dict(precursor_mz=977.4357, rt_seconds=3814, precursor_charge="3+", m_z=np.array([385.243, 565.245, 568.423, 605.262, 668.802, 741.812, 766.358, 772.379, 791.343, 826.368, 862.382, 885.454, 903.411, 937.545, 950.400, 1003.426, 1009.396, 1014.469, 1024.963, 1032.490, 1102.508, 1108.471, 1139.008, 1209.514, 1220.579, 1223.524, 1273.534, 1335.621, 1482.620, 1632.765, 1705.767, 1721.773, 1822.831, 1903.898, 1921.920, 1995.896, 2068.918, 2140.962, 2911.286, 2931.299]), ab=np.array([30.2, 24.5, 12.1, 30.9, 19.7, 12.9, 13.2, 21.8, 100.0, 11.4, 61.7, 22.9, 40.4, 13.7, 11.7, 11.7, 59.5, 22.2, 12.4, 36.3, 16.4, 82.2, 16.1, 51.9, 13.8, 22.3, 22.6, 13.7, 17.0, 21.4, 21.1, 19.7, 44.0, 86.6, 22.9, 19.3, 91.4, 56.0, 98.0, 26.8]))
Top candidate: ISLATGDNIM[+15.9949]STDISDATVM[+15.9949]APESDESK
Conf.: fairly confident, 90%
PTMs: oxidation on M10 and oxidation on M20
Calculated mass: 2929.3056 Da
Share of listed intensity explained: 74%
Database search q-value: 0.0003
Residues the ladder does not order: I1-A4, T5-N8, S11-T12, S15-A17, P22-E23, S24-K28
Peak annotations:
385.243 → b(4)
565.245 → y(5)
605.262 → y(11)²⁺
741.812 → y(14)²⁺
772.379 → b(8)
791.343 → y(7)
862.382 → y(8)
885.454 → b(9)
1009.396 → y(9)
1014.469 → b(10)-H2O
1032.490 → b(10)
1102.508 → b(11)-NH3
1108.471 → y(10)
1209.514 → y(11)
1220.579 → b(12)
1273.534 → y(24)²⁺
1335.621 → b(13)
1482.620 → y(14)
1632.765 → b(16)-H2O
1721.773 → b(17)
1822.831 → b(18)
1903.898 → b(19)-H2O
1921.920 → b(19)
2068.918 → b(20)
2140.962 → y(20)-H2O

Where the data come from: For digestion, trypsin was used. MS/MS acquired on timsTOF Pro.